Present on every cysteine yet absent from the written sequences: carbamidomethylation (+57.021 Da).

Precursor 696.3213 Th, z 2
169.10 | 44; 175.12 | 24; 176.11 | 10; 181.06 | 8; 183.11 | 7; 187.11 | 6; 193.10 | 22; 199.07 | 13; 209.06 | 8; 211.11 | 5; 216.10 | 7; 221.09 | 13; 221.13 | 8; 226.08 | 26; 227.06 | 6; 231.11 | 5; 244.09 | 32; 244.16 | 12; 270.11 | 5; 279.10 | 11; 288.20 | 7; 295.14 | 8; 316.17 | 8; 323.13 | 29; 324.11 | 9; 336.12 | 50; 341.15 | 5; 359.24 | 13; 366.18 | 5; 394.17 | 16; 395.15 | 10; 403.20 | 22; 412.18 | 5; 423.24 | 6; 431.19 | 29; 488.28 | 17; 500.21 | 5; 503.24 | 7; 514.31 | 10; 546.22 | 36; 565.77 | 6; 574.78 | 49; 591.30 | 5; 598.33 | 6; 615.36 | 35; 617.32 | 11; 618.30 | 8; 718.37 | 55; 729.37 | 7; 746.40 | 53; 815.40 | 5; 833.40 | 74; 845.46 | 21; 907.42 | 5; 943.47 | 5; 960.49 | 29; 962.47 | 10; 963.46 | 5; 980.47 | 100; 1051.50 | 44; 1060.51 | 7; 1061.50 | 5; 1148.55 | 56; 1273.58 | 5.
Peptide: ENPAFDTEEAIR
Conf.: probable
Other contenders: none
PTMs: none
Elemental formula: C59H90N16O23
Monoisotopic mass: 1390.6365 Da
Mass error: -6.1 ppm
Share of listed intensity explained: 58%
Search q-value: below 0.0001
Taxon: Ruegeria pomeroyi
Measured neutral mass: 1390.628 Da
Order taken from the database: E1-N2
Peak labels:
169.10	internal-PA
175.12	y1
216.10	a2
226.08	b2-18
227.06	b2-17
244.09	b2
288.20	y2
316.17	internal-PAF
323.13	b3-18
324.11	b3-17
341.15	b3
359.24	y3
394.17	b4-18
395.15	b4-17
412.18	b4
431.19	internal-PAFD
488.28	y4
565.77	y10-18^2
574.78	y10^2
617.32	y5
718.37	y6
833.40	y7
980.47	y8
1051.50	y9
1148.55	y10

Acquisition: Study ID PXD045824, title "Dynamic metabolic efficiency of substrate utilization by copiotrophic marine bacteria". The study's record names Alteromonas macleodii and Ruegeria pomeroyi DSS-3. Sample conditions: strain: DSS-3; material: cells; medium: acetate. Digestion of the proteins employed trypsin. Mass spectrometer: Orbitrap Fusion.